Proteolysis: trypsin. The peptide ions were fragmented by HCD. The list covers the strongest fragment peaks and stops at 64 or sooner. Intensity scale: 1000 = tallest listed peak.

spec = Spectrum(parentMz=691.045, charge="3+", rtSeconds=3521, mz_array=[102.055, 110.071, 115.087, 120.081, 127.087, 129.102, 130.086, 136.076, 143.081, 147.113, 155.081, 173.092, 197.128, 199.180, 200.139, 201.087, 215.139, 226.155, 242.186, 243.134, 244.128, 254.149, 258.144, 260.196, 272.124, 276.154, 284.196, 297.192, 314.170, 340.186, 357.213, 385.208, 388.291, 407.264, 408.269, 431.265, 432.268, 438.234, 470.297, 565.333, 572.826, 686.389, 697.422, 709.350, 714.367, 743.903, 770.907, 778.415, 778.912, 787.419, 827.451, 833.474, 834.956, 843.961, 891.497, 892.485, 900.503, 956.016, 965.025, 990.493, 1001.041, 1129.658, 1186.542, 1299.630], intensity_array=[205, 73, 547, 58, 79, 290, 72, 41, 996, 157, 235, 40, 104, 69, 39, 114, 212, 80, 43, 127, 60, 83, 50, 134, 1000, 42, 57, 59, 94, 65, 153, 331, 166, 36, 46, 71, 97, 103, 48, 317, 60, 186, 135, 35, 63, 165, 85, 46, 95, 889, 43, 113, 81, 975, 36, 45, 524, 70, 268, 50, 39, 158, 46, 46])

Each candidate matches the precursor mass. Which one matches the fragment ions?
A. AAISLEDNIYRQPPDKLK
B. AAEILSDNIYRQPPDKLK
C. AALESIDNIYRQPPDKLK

Select B (AAEILSDNIYRQPPDKLK). b and y ions with a match: 9 for A, 14 for B and 11 for C.

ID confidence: 99%
Explained peaks: immonium E 102.055, a2 115.087, y1-H2O 129.102, y1-NH3 130.086, immonium Y 136.076, b2 143.081, y1 147.113, internal-AE-CO 173.092, internal-AE 201.087, internal-EI-CO 215.139, y2-H2O 242.186, internal-EI 243.134, a3 244.128, y2 260.196, b3 272.124, internal-AEI 314.170, a4 357.213, b4 385.208, y3 388.291, internal-PPDK 438.234, y9(2+) 572.826, y11(2+) 686.389, y6 697.422, y12(2+) 743.903, y13-H2O(2+) 778.415, y13-NH3(2+) 778.912, y13(2+) 787.419, y14-H2O(2+) 834.956, y14(2+) 843.961, y15-H2O(2+) 891.497, y15(2+) 900.503, y16-H2O(2+) 956.016, y16(2+) 965.025